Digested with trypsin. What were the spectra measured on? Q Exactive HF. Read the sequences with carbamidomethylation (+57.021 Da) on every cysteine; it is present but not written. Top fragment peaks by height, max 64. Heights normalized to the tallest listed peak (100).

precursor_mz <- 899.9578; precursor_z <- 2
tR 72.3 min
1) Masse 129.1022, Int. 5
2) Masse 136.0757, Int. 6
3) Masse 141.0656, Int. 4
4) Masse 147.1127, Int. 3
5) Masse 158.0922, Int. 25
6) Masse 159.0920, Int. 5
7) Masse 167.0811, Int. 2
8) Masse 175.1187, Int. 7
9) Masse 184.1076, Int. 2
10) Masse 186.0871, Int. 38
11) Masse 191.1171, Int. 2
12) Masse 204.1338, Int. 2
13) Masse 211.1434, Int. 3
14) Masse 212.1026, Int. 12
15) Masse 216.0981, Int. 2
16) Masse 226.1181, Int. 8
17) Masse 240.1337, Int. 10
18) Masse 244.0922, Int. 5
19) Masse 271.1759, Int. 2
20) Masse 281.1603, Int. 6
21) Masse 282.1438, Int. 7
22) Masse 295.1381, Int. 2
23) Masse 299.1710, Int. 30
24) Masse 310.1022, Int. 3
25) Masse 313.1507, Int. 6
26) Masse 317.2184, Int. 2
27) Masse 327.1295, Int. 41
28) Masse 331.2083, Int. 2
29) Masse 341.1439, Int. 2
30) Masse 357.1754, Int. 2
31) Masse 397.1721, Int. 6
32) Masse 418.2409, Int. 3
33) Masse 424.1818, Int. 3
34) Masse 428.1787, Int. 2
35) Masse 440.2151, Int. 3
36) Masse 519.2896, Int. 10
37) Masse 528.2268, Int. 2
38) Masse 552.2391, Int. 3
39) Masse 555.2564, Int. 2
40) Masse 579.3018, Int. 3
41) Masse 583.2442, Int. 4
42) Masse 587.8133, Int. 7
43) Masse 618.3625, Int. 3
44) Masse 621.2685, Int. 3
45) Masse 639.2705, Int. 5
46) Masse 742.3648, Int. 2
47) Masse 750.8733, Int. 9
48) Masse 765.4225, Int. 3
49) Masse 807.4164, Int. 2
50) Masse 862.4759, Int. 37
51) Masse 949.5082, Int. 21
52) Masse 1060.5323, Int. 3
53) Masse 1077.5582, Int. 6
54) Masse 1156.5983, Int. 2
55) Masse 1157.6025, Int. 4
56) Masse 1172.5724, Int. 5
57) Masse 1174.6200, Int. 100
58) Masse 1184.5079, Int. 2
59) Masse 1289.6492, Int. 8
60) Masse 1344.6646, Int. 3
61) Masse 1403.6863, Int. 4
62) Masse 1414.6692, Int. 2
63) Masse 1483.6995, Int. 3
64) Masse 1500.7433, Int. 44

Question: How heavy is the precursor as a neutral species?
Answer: 1797.901 Da, which is the difference m/z − 1.00728 multiplied by 2.

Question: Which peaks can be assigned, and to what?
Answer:
m/z 175.12: y1
m/z 331.21: y3
m/z 418.24: y4
m/z 519.29: y5
m/z 765.42: y7
m/z 862.48: y8
m/z 949.51: y9
m/z 1077.56: y10
m/z 1174.62: y11
m/z 587.81: y11 2+
m/z 1289.65: y12
m/z 1403.69: y13
m/z 1500.74: y14
m/z 750.87: y14 2+
m/z 807.42: y15 2+
m/z 186.09: b2
m/z 299.17: b3
m/z 1060.53: y10-NH3
m/z 1157.60: y11-NH3
m/z 579.30: y11-NH3 2+
m/z 742.36: y14-NH3 2+
m/z 281.16: b3-H2O
m/z 282.14: b3-NH3
m/z 158.09: a2
m/z 271.18: a3
m/z 184.11: internal PN-CO
m/z 211.14: internal IP
m/z 212.10: internal PN
m/z 216.10: internal QS
m/z 226.12: internal PQ
m/z 295.14: internal PQS-H2O
m/z 313.15: internal PQS
m/z 327.13: internal PND
m/z 341.14: internal DPQ
m/z 424.18: internal PNDP
m/z 428.18: internal DPQS
m/z 440.22: internal IPND
m/z 552.24: internal PNDPQ
m/z 639.27: internal PNDPQS

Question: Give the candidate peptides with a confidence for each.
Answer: NAIPNDPQSPFVTSGVR
Est. probability: 99%

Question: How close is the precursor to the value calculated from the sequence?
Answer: theoretical_mz=899.9578; error=0.0 ppm.

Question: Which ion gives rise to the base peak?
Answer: m/z 1174.6200 is labelled y11, which refers to the last 11 residues (PQSPFVTSGVR), charge 1+.